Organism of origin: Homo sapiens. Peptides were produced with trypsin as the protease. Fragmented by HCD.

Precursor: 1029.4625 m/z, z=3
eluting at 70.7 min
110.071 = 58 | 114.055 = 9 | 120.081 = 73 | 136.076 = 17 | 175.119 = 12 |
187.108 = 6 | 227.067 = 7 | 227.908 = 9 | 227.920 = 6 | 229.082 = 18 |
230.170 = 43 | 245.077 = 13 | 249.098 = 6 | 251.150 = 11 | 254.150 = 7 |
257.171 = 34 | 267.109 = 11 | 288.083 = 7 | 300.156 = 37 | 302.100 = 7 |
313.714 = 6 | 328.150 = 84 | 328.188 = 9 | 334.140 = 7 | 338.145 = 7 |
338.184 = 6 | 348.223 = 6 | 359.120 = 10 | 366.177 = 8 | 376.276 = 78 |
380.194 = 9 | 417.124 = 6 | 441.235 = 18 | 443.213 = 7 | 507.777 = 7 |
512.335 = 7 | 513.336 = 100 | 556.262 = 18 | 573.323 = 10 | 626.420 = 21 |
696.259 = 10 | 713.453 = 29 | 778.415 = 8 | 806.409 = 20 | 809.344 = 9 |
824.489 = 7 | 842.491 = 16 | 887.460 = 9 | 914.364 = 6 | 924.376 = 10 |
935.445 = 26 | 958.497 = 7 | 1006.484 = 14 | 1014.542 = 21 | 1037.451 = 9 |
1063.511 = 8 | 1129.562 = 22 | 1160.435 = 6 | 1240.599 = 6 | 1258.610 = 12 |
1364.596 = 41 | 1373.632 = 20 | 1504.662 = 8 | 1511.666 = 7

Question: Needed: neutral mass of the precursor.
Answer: Result 3085.366 Da; calc: (m/z − 1.00728) × 3.

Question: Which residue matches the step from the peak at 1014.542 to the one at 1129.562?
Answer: Observed difference: 115.020. Matching residue: aspartate (D). Residue mass: 115.027.

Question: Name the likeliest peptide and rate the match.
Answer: [Acetyl]-ADVLDLHEAGGEDFAMDEDGDESIHK[TMT6plex], probability 99%

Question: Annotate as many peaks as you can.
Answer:
  110.071 H immonium
  114.055 b1
  120.081 F immonium
  227.067 internal ED-H2O
  229.082 b2
  230.170 tag ion
  245.077 internal ED
  249.098 internal HE-H2O
  251.150 internal LH
  257.171 y2(2+)
  267.109 internal HE
  288.083 internal DGD
  300.156 a3
  302.100 internal GED
  313.714 y3(2+)
  328.150 b3
  328.188 internal DVL
  334.140 internal DFA
  338.145 internal HEA
  338.184 internal SIH
  348.223 y4-H2O(2+)
  359.120 internal GGED
  366.177 internal DLH
  376.276 y1
  380.194 internal LHE
  417.124 internal DEDG
  441.235 b4
  443.213 internal DVLD
  507.777 y7(2+)
  513.336 y2
  556.262 b5
  626.420 y3
  713.453 y4
  778.415 a7
  806.409 b7
  824.489 y5-H2O
  842.491 y5
  935.445 b8
  1006.484 b9
  1014.542 y7
  1063.511 b10
  1129.562 y8
  1240.599 y9-H2O
  1258.610 y9
  1364.596 b13
  1373.632 y10
  1511.666 b14

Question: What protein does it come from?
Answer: RNA-binding protein 8A (RBM8A, Q9Y5S9), residues 2 to 27.

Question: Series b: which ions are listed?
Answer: b1, b2, b3, b4, b5, b7, b8, b9, b10, b13 and b14.

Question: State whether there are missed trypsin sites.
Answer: No site was missed.

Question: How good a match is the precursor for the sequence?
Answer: Error -0.2 ppm vs. calculated m/z 1029.4627.